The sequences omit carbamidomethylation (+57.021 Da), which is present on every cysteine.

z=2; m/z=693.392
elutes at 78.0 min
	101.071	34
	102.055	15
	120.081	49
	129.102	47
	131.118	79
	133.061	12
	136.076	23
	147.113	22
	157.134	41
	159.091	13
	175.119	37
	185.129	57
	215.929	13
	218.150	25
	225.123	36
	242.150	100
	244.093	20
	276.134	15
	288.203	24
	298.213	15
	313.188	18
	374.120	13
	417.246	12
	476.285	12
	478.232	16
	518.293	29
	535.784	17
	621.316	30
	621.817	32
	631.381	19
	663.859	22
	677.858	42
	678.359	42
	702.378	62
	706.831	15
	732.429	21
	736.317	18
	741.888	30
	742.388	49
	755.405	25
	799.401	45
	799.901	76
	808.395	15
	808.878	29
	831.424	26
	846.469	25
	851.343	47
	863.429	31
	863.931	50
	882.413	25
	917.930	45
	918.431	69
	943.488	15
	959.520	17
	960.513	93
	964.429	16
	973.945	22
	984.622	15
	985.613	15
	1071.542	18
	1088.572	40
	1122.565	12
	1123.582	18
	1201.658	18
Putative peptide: ALLQNNTLTELR
Estimated confidence: 0.99
Modified residues: none; Molecular formula: C59H104N18O20; Bond coverage: 10 of 11; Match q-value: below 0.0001; Protein: Leiomodin-1 (Lmod1, Q8BVA4); Location: 405-416; Precursor neutral mass: 1384.769 Da; Order not fixed by the main ion series: A1-L2
Assigned peaks:
960.513  y8
185.129  b2
157.134  a2
1088.572  y9
175.119  y1
101.071  imm(Q)
518.293  y4
846.469  y7
755.405  b7
288.203  y2
732.429  y6
631.381  y5
1201.658  y10
1071.542  y9-NH3
535.784  y9-H2O++
102.055  imm(E)
943.488  y8-NH3
298.213  b3
417.246  y3

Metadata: organism=Mus musculus. Recorded for this sample: genotype: wild type; health: healthy. Digestion of the proteins employed trypsin. Fragmentation: HCD; instrument: Q Exactive HF-X.